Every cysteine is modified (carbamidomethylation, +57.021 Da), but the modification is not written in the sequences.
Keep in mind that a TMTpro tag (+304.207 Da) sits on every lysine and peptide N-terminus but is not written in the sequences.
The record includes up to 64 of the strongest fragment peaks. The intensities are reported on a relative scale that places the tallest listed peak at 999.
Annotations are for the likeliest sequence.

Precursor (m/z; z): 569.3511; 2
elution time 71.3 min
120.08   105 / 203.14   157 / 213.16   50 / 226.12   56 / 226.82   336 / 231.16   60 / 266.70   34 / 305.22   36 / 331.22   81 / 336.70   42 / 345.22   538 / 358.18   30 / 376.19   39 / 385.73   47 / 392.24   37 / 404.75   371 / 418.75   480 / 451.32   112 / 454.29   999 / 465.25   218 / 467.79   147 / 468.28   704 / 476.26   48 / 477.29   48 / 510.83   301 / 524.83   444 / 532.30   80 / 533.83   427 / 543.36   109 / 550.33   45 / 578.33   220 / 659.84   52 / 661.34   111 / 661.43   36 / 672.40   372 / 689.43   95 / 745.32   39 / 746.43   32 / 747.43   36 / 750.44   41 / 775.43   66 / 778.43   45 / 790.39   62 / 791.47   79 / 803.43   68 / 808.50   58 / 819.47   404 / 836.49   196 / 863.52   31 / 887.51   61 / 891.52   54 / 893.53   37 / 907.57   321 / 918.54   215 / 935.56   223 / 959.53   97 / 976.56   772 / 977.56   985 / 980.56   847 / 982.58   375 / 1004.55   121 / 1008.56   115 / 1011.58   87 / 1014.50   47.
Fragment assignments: immonium F at 120.08 | y2 at 203.14 | intact tag at 305.22 | internal-VEF-H2O at 358.18 | internal-VEF at 376.19 | b4++ at 418.75 | b5++ at 468.28 | b6++ at 524.83 | b2-NH3 at 543.36 | a3 at 661.43 | b3-NH3 at 672.40 | b3 at 689.43 | a4 at 808.50 | b4-NH3 at 819.47 | b4 at 836.49 | a5 at 907.57 | b5-NH3 at 918.54 | b5 at 935.56
Best candidate: RVEFVLA
Probability correct: 90%
Formula: C47[13C]7H89N11[15N]2O13
Calculated mass: 1136.6878 Da
Mass error: -0.2 ppm
Cleavages seen: 4 of 6

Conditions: The digest was prepared with trypsin. Acquired on Orbitrap Fusion Lumos.